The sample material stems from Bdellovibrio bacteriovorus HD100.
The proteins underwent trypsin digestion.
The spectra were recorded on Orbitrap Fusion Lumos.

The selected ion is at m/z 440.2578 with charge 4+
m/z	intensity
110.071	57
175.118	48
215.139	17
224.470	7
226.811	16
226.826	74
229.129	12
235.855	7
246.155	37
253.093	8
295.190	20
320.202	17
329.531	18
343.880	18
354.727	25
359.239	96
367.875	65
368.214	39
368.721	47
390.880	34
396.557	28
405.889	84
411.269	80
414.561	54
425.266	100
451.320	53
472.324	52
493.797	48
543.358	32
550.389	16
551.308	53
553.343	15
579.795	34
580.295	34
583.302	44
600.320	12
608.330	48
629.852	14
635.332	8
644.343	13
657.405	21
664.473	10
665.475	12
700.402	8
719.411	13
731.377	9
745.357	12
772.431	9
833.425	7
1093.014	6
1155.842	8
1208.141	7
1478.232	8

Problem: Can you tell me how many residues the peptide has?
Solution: Residue count: 12.

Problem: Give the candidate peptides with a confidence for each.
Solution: (+304.21)-RQFIHDNALLAR (almost certain)

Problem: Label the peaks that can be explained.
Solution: 110.071 = imm(H), 175.118 = y1, 229.129 = y2-NH3, 246.155 = y2, 253.093 = HD internal, 295.190 = b2++, 329.531 = b5+++, 359.239 = y3, 367.875 = b6+++, 368.721 = b3++, 405.889 = b7+++, 425.266 = b4++, 472.324 = y4, 493.797 = b5++, 543.358 = y5, 551.308 = b6++, 608.330 = b7++, 635.332 = b8-NH3++, 657.405 = y6, 719.411 = b3-NH3, 772.431 = y7

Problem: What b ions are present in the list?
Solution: b2, b3, b4, b5, b6 and b7.

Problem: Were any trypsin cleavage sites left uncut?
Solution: 1, namely after R1.

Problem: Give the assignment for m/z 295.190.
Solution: The peak at m/z 295.190 is assigned to b2++, which represents the first 2 residues (RQ), charge 2+.